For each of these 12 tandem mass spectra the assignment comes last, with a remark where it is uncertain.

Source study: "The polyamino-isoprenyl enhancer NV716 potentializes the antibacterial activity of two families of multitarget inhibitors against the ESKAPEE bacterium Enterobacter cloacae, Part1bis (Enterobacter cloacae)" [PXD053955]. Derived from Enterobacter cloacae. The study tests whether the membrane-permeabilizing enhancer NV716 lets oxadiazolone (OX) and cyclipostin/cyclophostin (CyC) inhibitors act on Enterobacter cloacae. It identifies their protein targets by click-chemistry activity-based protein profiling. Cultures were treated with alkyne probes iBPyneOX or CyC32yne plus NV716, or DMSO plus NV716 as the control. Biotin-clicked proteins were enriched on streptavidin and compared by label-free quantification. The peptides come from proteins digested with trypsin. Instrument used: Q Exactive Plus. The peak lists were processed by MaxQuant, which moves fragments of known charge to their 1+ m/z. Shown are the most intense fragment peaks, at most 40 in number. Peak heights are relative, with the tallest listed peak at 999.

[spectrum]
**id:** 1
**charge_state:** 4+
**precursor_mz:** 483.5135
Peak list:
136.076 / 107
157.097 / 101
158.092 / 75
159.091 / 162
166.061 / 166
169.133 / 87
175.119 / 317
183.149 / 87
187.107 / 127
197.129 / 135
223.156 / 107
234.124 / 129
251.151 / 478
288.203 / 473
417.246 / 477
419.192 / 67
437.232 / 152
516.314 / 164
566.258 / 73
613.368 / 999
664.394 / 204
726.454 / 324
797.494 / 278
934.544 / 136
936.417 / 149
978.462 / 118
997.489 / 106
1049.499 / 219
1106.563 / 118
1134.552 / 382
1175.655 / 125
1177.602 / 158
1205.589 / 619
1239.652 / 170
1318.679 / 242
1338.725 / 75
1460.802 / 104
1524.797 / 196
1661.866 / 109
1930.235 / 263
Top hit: GVIHWVSAM[Oxidation]HALPVEIR - 99%
Error: +0.1 ppm; Organism: Enterobacter cloacae
Peak identities: 157.097: b2, 158.092: y1-17, 159.091: immonium W, 169.133: int. PV-28, 175.119: y1, 187.107: int. VS, 197.129: int. PV, 223.156: int. IH-28, 251.151: int. IH, 288.203: y2, 417.246: y3, 437.232: int. IHW, 516.314: y4, 613.368: y5, 726.454: y6, 797.494: y7, 934.544: y8, 997.489: b9, 1106.563: a10, 1134.552: b10, 1175.655: y11-64, 1177.602: a11, 1205.589: b11, 1239.652: y11, 1318.679: b12, 1338.725: y12, 1460.802: y13-64, 1524.797: y13, 1661.866: y14

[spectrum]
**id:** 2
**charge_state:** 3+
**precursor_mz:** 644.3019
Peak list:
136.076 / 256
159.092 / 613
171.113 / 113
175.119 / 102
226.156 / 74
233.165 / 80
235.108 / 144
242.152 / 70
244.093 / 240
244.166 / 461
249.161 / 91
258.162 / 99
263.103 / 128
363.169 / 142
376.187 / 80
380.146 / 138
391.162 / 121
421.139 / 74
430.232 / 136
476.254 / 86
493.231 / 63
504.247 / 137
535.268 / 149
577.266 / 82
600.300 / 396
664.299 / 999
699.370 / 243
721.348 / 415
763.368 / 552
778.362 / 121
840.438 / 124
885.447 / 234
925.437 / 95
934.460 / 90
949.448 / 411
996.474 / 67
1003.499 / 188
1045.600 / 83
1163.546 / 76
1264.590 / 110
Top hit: GADFLYTDVWVSM[Oxidation]GEPK - 99%
Error: +1.0 ppm
Peak identities: 136.076: immonium Y, 159.092: immonium W, 226.156: y2-18, 235.108: int. DF-28, 244.093: b3, 244.166: y2, 263.103: int. DF, 363.169: a4, 376.187: int. DFL, 380.146: int. YTD, 391.162: b4, 421.139: int. SM[Oxidation]GE, 430.232: y4, 476.254: a5, 493.231: int. LYTD, 504.247: b5, 577.266: y5, 600.300: y6-64, 664.299: y6, 699.370: y7-64, 763.368: y7, 885.447: y8-64, 949.448: y8, 1163.546: y10, 1264.590: y11

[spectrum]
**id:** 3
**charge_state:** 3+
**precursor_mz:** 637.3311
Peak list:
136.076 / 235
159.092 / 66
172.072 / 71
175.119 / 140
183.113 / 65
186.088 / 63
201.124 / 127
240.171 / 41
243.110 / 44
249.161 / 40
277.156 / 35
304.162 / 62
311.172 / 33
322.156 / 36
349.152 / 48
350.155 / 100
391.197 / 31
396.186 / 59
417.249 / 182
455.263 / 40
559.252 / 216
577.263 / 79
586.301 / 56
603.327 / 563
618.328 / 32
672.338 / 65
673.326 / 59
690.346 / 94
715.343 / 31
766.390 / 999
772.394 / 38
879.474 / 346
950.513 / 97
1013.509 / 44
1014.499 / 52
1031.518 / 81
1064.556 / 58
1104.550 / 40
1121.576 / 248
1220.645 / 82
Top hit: EVANYLVGNALYWIER - 98%
Error: -1.0 ppm
Peak identities: 136.076: immonium Y, 159.092: immonium W, 172.072: int. GN, 175.119: y1, 186.088: int. AN, 201.124: a2, 243.110: int. GNA, 249.161: int. YL-28, 277.156: int. YL, 304.162: y2, 322.156: int. YW-28, 349.152: int. ANY, 350.155: int. YW, 391.197: int. NYL, 396.186: b4-18, 417.249: y3, 559.252: b5-18, 577.263: b5, 586.301: y4-17, 603.327: y4, 672.338: b6-18, 673.326: b6-17, 690.346: b6, 766.390: y5, 772.394: b7-17, 879.474: y6, 950.513: y7, 1013.509: b10-18, 1014.499: b10-17, 1031.518: b10, 1064.556: y8, 1104.550: y9-17, 1121.576: y9, 1220.645: y10

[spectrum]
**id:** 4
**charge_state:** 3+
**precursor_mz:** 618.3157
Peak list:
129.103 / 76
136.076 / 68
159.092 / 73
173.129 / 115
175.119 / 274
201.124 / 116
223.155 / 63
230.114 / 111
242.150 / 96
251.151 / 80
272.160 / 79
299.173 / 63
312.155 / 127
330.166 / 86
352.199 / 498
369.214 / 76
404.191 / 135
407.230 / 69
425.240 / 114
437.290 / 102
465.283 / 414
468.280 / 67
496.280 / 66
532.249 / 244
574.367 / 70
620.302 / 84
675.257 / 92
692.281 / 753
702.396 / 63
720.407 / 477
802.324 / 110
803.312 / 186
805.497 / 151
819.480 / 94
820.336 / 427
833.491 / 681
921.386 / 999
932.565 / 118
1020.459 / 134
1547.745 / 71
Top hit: ITHIPTGLVTQC[Carbamidomethyl]QNDR - 99%
Error: -0.5 ppm; Organism: Enterobacter cloacae
Peak identities: 173.129: int. VT-28, 175.119: y1, 201.124: int. VT, 223.155: int. HI-28, 230.114: int. TQ, 251.151: int. HI, 272.160: int. TGL, 352.199: b3, 369.214: int. IPTG, 404.191: y3, 437.290: a4, 465.283: b4, 468.280: int. PTGLV, 532.249: y4, 675.257: y5-17, 692.281: y5, 702.396: b7-18, 720.407: b7, 802.324: y6-18, 803.312: y6-17, 805.497: a8, 820.336: y6, 833.491: b8, 921.386: y7, 932.565: b9, 1020.459: y8

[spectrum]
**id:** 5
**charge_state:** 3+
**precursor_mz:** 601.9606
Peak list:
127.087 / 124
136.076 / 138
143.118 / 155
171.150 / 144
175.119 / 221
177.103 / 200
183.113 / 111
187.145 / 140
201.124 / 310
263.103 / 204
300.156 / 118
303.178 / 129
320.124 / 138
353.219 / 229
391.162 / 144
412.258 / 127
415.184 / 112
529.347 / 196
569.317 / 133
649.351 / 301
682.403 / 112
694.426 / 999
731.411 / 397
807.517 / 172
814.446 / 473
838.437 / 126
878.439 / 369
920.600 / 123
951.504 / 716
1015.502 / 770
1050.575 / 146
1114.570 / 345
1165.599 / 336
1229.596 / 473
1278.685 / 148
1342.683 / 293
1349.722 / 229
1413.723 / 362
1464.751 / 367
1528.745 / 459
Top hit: AGFDAIDVHM[Oxidation]SDLLAGR - 99%
Error: -1.2 ppm
Peak identities: 175.119: y1, 300.156: int. DAI, 303.178: y3, 320.124: int. GFD, 391.162: b4, 415.184: int. DAID, 529.347: y5, 731.411: y7, 814.446: y8-64, 878.439: y8, 951.504: y9-64, 1015.502: y9, 1050.575: y10-64, 1114.570: y10, 1165.599: y11-64, 1229.596: y11, 1278.685: y12-64, 1342.683: y12, 1349.722: y13-64, 1413.723: y13, 1464.751: y14-64, 1528.745: y14

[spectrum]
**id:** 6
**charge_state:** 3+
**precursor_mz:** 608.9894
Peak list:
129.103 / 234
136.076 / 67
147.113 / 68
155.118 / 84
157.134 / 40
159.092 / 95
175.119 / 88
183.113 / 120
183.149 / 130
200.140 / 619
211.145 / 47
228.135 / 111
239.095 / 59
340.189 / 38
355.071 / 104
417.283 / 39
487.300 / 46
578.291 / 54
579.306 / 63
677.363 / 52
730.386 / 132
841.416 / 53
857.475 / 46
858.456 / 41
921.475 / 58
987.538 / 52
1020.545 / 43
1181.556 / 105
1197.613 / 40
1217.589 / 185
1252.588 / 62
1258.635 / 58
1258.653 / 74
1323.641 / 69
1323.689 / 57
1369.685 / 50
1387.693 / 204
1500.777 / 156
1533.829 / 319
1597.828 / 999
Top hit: NLPIETHVM[Oxidation]DLEAAKK - 95% / NLPIETHIM[Oxidation]DLDAAKK - 5%
Error: +0.7 ppm; Organism: Enterobacter cloacae
Peak identities under the best match: 129.103: y1-18, 147.113: y1, 183.149: int. LP-28, 200.140: a2, 211.145: int. LP, 228.135: b2, 340.189: int. PIE, 417.283: y4, 578.291: int. PIETH, 579.306: y10^2+, 677.363: int. PIETHV, 857.475: y8-64, 921.475: y8, 987.538: b9-64, 1020.545: y9, 1258.653: y11, 1323.689: y12-64, 1369.685: y12-18, 1387.693: y12, 1500.777: y13, 1533.829: y14-64, 1597.828: y14

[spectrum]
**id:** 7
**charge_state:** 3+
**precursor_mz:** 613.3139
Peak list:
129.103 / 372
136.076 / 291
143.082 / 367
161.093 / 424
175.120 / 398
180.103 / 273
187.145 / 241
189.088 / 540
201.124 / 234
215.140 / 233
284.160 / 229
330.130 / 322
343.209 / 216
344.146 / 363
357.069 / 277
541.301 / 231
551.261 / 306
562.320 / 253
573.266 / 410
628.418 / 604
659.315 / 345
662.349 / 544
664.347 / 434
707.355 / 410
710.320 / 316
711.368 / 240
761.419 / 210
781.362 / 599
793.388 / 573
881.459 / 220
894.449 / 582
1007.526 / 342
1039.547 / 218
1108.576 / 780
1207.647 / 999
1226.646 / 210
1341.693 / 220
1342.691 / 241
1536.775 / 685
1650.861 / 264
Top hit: STLDDVVTLLAHSSHDK - 99%
Error: -1.0 ppm
Peak identities: 129.103: y1-18, 161.093: a2, 187.145: int. TL-28, 189.088: b2, 201.124: int. VT, 215.140: int. TL, 284.160: b3-18, 330.130: int. DDV, 344.146: int. LDD, 573.266: y5, 710.320: y6, 711.368: y13^2+, 781.362: y7, 894.449: y8, 1007.526: y9, 1108.576: y10, 1207.647: y11, 1536.775: y14

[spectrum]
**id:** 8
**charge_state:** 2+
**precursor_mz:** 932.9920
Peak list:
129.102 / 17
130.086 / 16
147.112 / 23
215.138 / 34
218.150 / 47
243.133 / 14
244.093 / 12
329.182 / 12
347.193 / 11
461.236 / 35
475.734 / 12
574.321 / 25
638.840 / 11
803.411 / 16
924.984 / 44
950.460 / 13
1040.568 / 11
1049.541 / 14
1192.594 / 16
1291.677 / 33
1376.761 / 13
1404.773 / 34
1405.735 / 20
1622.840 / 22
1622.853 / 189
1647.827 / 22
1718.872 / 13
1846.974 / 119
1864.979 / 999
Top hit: ELPAEERPAAGAVINEAK - 90%
Error: +0.2 ppm; Organism: Enterobacter cloacae
Peak identities: 129.102: y1-18, 130.086: y1-17, 147.112: y1, 215.138: a2, 218.150: y2, 243.133: b2, 329.182: y3-18, 347.193: y3, 461.236: y4, 574.321: y5, 803.411: y16-17^2+, 1040.568: y11, 1192.594: b12, 1291.677: b13, 1622.853: y16, 1647.827: b16, 1718.872: b17, 1864.979: prec

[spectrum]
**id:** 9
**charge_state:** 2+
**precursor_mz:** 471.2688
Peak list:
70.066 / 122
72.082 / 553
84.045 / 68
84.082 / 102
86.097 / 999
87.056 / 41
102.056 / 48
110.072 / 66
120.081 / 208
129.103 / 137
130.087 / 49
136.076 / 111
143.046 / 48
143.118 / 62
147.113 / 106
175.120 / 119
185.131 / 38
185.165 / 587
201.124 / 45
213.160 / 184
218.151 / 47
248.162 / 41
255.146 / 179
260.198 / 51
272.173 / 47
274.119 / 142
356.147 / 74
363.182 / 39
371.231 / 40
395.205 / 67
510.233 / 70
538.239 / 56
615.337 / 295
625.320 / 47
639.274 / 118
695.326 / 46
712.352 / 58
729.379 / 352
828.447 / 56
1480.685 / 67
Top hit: LVNPEELK - 95%
Error: +0.1 ppm; Organism: Enterobacter cloacae
Peak identities: 70.066: immonium P, 72.082: immonium V, 84.045: immonium E-18, 84.082: immonium K-17, 86.097: immonium L/I, 87.056: immonium N, 102.056: immonium E, 129.103: y1-18, 130.087: y1-17, 147.113: y1, 185.165: a2, 213.160: b2, 260.198: y2, 356.147: int. PEE, 371.231: y3-18, 615.337: y5, 712.352: y6-17, 729.379: y6, 828.447: y7

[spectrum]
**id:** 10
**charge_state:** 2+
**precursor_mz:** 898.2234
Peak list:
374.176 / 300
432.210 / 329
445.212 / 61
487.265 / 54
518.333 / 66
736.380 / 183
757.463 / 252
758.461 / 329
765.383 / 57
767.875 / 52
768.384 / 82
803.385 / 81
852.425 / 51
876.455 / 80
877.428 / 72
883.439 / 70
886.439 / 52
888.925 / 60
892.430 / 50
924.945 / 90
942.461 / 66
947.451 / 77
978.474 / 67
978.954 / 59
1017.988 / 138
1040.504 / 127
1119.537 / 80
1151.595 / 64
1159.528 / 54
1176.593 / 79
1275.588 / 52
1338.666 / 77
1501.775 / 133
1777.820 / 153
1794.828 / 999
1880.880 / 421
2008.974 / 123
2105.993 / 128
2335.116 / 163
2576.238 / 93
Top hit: no reliable match

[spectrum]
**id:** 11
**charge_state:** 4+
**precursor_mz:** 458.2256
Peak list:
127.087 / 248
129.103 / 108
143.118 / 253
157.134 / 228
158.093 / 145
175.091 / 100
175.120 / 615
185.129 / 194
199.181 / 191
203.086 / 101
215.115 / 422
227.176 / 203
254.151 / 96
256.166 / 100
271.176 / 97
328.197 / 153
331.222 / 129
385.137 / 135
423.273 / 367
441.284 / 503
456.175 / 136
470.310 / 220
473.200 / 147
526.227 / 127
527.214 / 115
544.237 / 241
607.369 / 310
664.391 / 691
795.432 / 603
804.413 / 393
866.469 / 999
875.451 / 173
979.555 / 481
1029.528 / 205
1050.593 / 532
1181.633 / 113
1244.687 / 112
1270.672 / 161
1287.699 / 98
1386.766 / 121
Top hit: unidentified

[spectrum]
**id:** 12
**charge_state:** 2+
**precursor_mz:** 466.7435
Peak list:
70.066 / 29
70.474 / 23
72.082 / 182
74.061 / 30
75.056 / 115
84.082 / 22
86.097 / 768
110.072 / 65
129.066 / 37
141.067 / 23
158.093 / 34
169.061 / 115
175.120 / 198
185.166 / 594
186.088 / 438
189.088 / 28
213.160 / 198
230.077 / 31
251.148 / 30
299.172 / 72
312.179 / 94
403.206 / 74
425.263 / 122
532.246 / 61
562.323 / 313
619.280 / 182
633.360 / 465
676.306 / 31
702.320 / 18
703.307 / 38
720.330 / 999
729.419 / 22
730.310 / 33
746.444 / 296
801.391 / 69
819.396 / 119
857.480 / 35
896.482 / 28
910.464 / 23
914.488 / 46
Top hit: IVTSENNR - 98%
Error: +0.1 ppm
Peak identities: 72.082: immonium V, 74.061: immonium T, 86.097: immonium L/I, 158.093: y1-17, 175.120: y1, 185.166: a2, 189.088: int. TS, 213.160: b2, 403.206: y3, 532.246: y4, 619.280: y5, 702.320: y6-18, 703.307: y6-17, 720.330: y6, 801.391: y7-18, 819.396: y7